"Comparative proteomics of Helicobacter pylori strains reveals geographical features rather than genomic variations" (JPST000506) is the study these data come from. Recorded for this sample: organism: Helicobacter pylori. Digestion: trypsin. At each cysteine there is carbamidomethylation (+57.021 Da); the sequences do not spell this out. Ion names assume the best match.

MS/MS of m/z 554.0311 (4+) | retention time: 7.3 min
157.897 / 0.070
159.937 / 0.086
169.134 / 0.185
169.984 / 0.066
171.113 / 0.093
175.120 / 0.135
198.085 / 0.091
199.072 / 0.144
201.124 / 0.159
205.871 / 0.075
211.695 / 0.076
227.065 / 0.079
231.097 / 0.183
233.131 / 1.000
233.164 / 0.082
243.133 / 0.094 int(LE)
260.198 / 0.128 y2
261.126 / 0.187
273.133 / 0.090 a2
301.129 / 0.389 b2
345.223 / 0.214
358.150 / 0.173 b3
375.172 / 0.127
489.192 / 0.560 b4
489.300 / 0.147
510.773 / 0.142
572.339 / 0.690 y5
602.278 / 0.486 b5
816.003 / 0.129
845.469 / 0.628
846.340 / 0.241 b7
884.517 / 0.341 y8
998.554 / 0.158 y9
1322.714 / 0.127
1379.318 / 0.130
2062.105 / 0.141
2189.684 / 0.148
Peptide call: HYGMLEDIQQNPSKPTNLK, probability 70% / HYGMLEDIQQNPSKPTNIK, probability 30%
Neutral mass: 2212.095 Da